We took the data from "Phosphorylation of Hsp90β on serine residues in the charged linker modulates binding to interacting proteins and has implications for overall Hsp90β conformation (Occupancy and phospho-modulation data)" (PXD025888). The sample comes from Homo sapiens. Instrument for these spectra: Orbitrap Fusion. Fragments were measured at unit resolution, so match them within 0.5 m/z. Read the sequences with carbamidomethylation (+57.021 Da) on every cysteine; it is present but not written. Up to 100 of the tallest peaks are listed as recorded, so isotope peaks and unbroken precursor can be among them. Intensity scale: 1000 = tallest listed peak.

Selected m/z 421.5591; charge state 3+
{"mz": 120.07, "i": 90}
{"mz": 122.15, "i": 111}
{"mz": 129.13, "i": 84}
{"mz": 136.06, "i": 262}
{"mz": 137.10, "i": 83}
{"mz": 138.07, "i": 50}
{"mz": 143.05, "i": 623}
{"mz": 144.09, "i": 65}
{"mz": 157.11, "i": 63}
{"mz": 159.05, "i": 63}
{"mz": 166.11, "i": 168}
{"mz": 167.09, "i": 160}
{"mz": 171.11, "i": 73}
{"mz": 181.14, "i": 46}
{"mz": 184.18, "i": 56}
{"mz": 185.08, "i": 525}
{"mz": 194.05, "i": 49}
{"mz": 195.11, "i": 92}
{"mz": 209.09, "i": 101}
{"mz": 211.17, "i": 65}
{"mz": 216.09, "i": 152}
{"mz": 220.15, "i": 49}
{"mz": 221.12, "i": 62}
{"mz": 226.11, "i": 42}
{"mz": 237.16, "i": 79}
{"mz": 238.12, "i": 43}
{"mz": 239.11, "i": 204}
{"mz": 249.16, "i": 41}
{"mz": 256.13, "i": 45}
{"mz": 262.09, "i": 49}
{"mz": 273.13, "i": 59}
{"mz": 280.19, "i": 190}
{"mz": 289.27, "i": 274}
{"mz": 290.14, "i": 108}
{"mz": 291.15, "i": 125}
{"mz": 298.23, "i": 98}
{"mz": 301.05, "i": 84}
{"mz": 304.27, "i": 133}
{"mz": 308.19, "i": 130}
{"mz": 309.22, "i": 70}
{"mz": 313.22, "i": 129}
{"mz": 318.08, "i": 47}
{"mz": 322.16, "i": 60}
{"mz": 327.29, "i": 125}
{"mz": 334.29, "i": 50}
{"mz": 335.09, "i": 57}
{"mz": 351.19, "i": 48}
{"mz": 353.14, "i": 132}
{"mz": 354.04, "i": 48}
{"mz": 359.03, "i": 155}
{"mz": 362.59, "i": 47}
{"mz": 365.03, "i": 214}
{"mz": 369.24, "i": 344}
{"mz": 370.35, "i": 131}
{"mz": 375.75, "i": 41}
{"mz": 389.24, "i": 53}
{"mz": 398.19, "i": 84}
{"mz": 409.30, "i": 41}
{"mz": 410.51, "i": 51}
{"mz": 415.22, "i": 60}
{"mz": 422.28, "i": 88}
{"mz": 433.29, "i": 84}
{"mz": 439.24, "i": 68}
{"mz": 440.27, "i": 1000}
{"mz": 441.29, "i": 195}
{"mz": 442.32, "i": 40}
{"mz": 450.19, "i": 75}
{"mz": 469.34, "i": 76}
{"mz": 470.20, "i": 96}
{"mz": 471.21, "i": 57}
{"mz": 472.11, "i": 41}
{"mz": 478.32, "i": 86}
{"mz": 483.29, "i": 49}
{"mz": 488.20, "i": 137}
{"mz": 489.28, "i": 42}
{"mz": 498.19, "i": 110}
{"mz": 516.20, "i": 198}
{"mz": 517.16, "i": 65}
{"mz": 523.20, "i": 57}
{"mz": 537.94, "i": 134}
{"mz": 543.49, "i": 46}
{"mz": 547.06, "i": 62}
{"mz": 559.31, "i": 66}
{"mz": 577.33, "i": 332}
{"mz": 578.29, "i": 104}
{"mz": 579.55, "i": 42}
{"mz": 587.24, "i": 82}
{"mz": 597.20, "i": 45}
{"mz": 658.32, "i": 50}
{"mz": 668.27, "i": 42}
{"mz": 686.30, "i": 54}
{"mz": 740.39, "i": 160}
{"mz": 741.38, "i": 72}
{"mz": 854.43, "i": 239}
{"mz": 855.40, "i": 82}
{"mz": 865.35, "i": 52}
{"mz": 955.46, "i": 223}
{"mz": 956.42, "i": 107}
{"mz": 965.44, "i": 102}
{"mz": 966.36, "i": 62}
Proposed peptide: AVHTNYHAALR[Label:13C(6)15N(4)]
Confidence: almost certain
Monoisotopic mass: 1261.6555 Da | Precursor mass error: -0.0 ppm | Explained intensity: 51% | Protein: 4'-phosphopantetheine phosphatase (PANK4, Q9NVE7) | Precursor neutral mass: 1261.655 Da | Order taken from the database: none
Fragment matches: 136.06 = immonium Y, 143.05 = a2, 171.11 = b2, 185.08 = y1, 262.09 = b5^2, 280.19 = a3 or y2-H2O, 289.27 = y5^2, 298.23 = y2, 308.19 = b3, 351.19 = y3-H2O, 369.24 = y3, 398.19 = y10^3, 409.30 = b4, 440.27 = y4, 441.29 = y4 13C, 478.32 = y8^2, 483.29 = b9^2, 523.20 = b5, 537.94 = y9-H2O^2, 577.33 = y5, 578.29 = y5 13C, 668.27 = b6-H2O, 686.30 = b6, 740.39 = y6, 741.38 = y6 13C, 854.43 = y7, 855.40 = y7 13C, 955.46 = y8, 956.42 = y8 13C, 965.44 = b9, 966.36 = b9 13C